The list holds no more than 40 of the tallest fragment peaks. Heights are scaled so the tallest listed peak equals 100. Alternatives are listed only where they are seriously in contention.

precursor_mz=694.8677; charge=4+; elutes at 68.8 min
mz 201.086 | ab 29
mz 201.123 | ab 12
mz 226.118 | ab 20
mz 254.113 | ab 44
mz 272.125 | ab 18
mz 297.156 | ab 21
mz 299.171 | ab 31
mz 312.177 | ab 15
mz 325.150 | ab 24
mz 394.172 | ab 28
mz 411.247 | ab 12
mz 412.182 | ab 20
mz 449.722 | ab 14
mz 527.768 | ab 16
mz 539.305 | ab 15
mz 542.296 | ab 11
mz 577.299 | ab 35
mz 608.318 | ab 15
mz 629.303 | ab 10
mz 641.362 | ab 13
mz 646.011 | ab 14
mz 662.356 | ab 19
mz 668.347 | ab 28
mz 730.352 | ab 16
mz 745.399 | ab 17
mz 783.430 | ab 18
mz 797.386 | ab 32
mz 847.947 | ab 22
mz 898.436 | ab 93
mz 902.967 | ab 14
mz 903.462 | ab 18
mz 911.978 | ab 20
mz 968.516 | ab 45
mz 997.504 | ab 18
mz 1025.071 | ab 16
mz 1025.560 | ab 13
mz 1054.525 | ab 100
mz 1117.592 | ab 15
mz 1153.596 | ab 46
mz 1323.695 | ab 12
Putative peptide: EAAASLGQILQK[GG]EGIVGVTEEQVHR, almost certain, 99%
Modified residues: a diglycine remnant of ubiquitin on K12
Monoisotopic mass: 2775.4515 Da
Bond coverage: 16 of 24
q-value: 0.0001
Stretches of unproven order: E1-A2, A4-L6, G7-I9, K12-E13, G14-I15, H24-R25
Annotated peaks: 201.086 is b2; 201.123 is int. SL; 254.113 is b3-H2O; 272.125 is b3; 299.171 is int. LGQ; 312.177 is y2; 325.150 is b4-H2O; 411.247 is y3; 412.182 is b5-H2O; 449.722 is y7²⁺; 527.768 is y9²⁺; 539.305 is y4; 542.296 is int. K[GG]EGI; 577.299 is y10²⁺; 608.318 is y15³⁺; 646.011 is y16³⁺; 662.356 is y12²⁺; 668.347 is y5; 745.399 is y19³⁺; 797.386 is y6; 847.947 is y14²⁺; 898.436 is y7; 902.967 is y15-H2O²⁺; 903.462 is y15-NH3²⁺; 911.978 is y15²⁺; 968.516 is y16²⁺; 997.504 is y8; 1054.525 is y9; 1117.592 is y19²⁺; 1153.596 is y10; 1323.695 is y12

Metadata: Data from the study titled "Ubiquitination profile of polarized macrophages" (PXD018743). Source organism: Mus musculus. Experimental condition: material: macrophages; treatment: vehicle (PBS); extract: K-ε-GG ubiquitin remnant peptide enrichment. Digestion was done with trypsin. Peptides were fragmented with HCD and the spectra were recorded on Q Exactive.